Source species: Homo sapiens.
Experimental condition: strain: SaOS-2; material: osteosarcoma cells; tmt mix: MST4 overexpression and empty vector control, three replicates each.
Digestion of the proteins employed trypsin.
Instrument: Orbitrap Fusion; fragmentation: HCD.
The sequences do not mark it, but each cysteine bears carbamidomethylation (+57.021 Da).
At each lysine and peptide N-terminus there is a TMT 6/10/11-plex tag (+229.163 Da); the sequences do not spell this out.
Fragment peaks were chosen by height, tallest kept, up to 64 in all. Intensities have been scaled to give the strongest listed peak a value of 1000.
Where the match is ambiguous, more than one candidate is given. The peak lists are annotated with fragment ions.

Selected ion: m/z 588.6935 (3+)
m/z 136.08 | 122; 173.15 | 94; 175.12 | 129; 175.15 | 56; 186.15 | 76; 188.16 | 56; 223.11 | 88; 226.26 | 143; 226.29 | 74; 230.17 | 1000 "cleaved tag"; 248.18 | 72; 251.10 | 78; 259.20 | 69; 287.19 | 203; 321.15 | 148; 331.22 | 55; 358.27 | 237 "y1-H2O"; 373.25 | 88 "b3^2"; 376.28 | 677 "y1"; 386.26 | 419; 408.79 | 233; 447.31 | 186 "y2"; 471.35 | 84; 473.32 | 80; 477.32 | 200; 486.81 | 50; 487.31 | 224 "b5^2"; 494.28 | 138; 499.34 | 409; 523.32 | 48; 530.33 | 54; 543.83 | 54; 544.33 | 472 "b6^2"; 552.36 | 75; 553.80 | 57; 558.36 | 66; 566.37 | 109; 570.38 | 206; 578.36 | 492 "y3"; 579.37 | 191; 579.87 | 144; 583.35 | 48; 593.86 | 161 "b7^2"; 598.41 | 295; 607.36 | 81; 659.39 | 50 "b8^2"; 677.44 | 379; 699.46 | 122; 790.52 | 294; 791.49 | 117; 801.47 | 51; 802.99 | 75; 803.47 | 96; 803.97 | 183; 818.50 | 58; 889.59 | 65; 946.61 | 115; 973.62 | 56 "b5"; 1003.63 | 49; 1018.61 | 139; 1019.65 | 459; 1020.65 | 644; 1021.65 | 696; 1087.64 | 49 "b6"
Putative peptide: KTGVENVMAK
Confidence: confident, 98%
Runners-up: none
PTMs: only the fixed ones
Chemical formula: C69[13C]12H141N16[15N]3O21S
Theoretical neutral mass: 1763.0584 Da
Precursor mass error: +0.2 ppm
Explained intensity: 31%
Bonds covered: 6 of 9